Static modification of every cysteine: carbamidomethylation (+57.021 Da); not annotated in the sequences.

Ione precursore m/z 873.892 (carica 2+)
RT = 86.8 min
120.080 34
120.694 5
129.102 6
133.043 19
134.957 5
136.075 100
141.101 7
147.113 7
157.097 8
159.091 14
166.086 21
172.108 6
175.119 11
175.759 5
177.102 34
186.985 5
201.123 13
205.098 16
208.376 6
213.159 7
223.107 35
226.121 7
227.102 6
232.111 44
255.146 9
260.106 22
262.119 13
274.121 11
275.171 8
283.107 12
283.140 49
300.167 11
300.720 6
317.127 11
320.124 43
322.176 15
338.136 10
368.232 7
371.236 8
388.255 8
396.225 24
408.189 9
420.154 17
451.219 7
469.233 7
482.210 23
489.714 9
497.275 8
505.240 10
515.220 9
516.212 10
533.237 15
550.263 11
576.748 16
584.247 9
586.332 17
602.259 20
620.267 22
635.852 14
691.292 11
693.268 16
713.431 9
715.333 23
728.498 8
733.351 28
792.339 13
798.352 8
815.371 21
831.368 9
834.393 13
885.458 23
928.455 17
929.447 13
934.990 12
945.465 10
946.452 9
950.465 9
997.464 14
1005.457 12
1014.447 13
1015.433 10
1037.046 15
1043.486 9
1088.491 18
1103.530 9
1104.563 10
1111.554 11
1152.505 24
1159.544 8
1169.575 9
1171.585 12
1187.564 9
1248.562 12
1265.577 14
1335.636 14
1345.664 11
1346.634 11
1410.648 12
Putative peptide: SSYPGQITGNM[Oxidation]ICVGF (firm)
Mods: oxidation on M11
Formula: C75H115N19O25S2
Monoisotopic mass: 1745.7753 Da
Bonds covered: 10 of 15
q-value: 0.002
From protein: Trypsin (P00761)
Residues: 158-173
Protein's organism: Sus scrofa
Measured neutral mass: 1745.769 Da
Stretches of unproven order: S1-Y3, P4-Q6, G9-N10
Explained peaks: y1 (166.086); y2 (223.107); y3 (322.176); y4 (482.210); y9 (1014.447); b3 (338.136); b6 (620.267); b7 (733.351); b8 (834.393); b10 (1005.457); b11 (1152.505); b12 (1265.577); y2-H2O (205.098); y13-CH4SO (1345.664); b3-H2O (320.124); b6-H2O (602.259); b7-H2O (715.333); b12-NH3 (1248.562); int(PGQ) (283.140); int(CVG) (317.127); int(PGQI) (396.225); int(TGNM[Oxidation]) (420.154); int(PGQIT) (497.275); imm F (120.080); imm C(cam) (133.043); imm Y (136.075)

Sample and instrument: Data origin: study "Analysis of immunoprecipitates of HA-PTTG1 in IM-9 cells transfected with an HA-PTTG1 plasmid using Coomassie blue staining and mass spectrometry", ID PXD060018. The origin of the sample is Homo sapiens. Sample details: strain: IM-9; material: cells; genotype: overexpression of HA-PTTG1; treatment: anti-HA immunoprecipitation (bait HA-PTTG1); extract: anti-HA agarose immunoprecipitate, SDS-PAGE gel bands. Digestion protease: trypsin. How were the spectra acquired? On LTQ Orbitrap, using HCD.